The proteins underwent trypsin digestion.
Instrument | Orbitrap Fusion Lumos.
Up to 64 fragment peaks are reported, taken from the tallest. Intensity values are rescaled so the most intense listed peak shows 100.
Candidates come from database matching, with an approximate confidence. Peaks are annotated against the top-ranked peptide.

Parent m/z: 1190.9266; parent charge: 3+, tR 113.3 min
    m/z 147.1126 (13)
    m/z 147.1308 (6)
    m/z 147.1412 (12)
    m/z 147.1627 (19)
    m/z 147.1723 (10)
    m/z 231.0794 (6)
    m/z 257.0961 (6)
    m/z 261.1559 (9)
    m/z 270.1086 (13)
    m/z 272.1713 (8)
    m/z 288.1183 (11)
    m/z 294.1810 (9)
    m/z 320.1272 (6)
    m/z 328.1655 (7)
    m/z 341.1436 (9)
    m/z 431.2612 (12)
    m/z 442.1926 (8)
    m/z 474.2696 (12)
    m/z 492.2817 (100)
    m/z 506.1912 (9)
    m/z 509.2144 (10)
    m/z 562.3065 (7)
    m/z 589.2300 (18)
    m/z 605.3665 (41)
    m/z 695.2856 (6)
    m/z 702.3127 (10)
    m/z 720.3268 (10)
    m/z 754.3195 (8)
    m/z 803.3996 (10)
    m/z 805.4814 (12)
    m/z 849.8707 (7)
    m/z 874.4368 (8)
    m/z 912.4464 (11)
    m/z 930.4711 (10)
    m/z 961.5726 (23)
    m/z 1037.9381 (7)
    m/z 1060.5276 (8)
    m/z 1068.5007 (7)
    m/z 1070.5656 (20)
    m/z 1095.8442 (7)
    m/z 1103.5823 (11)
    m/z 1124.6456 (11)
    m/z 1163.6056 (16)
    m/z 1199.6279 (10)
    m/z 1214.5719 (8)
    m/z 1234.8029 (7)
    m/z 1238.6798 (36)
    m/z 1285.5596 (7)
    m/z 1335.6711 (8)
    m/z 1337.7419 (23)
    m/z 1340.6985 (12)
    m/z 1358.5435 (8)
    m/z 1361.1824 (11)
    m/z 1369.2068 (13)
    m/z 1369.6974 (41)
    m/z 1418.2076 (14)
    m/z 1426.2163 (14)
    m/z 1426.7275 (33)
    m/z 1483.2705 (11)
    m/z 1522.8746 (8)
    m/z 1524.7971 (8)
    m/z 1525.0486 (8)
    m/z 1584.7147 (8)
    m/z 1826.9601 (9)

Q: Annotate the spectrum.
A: 147.1126 = y1, 270.1086 = b3-H2O, 288.1183 = b3, 294.1810 = y2, 320.1272 = TAM[+15.9949] internal, 341.1436 = b4-H2O, 442.1926 = b5-CH4SO, 474.2696 = y4-H2O, 492.2817 = y4, 506.1912 = b5, 589.2300 = b6-H2O, 605.3665 = y5, 702.3127 = b7-H2O, 720.3268 = b7, 805.4814 = y7, 961.5726 = y9, 1070.5656 = y19++, 1124.6456 = y10, 1163.6056 = y20++, 1238.6798 = y11, 1337.7419 = y12, 1340.6985 = y23++, 1369.2068 = y24++, 1369.6974 = y24++ isotope, 1426.2163 = y25++, 1426.7275 = y25++ isotope, 1522.8746 = y13

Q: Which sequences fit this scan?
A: GETAM[+15.9949]TINGPWAWSNIDTSK[+57.0215]VNYGVTVLPTFK (very likely, 85%)

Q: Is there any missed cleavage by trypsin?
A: No.

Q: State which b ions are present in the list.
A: b3, b5 and b7.

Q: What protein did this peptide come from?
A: Maltose/maltodextrin-binding periplasmic protein (malE, P0AEX9, Escherichia coli), residues 246 to 277.

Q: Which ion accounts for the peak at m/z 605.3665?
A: The ion y5 gives the peak at m/z 605.3665; it corresponds to the last 5 residues (LPTFK), charge 1+.